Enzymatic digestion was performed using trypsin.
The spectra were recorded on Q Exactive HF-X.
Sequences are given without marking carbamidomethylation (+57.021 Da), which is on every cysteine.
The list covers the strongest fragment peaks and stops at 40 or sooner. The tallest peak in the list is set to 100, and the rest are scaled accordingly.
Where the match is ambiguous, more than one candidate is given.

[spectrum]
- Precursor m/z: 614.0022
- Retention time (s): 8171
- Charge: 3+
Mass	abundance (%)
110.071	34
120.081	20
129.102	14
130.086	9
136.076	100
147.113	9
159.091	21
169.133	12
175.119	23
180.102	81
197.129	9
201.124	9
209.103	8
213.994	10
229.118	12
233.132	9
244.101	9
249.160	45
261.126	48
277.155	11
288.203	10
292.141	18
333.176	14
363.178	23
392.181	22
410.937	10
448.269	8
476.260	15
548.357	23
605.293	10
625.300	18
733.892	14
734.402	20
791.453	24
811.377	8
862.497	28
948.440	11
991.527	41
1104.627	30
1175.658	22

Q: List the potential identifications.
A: LM[Oxidation]IPGHAIEAGWFLLR
Estimated probability: 0.99

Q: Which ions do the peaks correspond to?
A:
* 110.07 = imm. H
* 120.08 = imm. F
* 159.09 = imm. W
* 175.12 = y1
* 197.13 = b2-CH4SO
* 209.10 = internal HA
* 233.13 = a2
* 261.13 = b2
* 288.20 = y2
* 292.14 = internal PGH
* 333.18 = b6^2
* 363.18 = internal PGHA
* 476.26 = internal PGHAI
* 548.36 = y4
* 733.89 = y13^2
* 791.45 = y6
* 862.50 = y7
* 991.53 = y8
* 1104.63 = y9
* 1175.66 = y10

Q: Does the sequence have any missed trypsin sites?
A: Zero.

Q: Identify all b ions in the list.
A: b2 and b6.

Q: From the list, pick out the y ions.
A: y1, y2, y4, y6, y7, y8, y9, y10 and y13.